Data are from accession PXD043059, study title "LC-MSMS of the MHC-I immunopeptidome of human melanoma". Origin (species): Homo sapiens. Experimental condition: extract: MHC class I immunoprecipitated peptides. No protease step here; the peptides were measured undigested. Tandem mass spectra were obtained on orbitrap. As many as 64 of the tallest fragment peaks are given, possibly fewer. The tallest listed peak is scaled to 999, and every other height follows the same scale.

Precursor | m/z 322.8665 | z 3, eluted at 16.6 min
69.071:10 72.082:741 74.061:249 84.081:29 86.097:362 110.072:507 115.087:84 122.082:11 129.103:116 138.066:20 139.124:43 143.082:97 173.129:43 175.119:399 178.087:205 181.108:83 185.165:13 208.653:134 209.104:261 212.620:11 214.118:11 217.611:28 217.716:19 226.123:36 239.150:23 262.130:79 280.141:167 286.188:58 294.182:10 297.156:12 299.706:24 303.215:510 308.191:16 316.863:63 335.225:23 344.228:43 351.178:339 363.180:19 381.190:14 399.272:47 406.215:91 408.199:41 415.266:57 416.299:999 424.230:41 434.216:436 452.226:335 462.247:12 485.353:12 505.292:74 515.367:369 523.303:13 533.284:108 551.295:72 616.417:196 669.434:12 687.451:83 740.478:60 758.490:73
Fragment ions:
m/z 175.119: y1+
m/z 303.215: y2+
m/z 416.299: y3+
m/z 208.653: y3++
m/z 515.367: y4+
m/z 616.417: y5+
m/z 687.451: y6+
m/z 344.228: y6++
m/z 758.490: y7+
m/z 415.266: y8++
m/z 209.104: b2+
m/z 280.141: b3+
m/z 351.178: b4+
m/z 452.226: b5+
m/z 551.295: b6+
m/z 286.188: y2-NH3+
m/z 399.272: y3-NH3+
m/z 299.706: y5-H2O++
m/z 335.225: y6-H2O++
m/z 740.478: y7-H2O+
m/z 262.130: b3-H2O+
m/z 434.216: b5-H2O+
m/z 217.611: b5-H2O++
m/z 533.284: b6-H2O+
m/z 181.108: a2+
m/z 424.230: a5+
m/z 523.303: a6+
m/z 316.863: precursor-H2O+++
m/z 115.087: internal AA-CO
m/z 143.082: internal AA
m/z 214.118: internal AAA
m/z 72.082: immonium V
m/z 74.061: immonium T
m/z 84.081: immonium K-NH3
m/z 86.097: immonium L/I
m/z 110.072: immonium H
Sequence: HAAATVIKR
Confidence: secure
PTMs: none
Chemical formula: C42H75N15O11
Theoretical neutral mass: 965.5770 Da
Mass error: +0.6 ppm
Explained intensity: 89%
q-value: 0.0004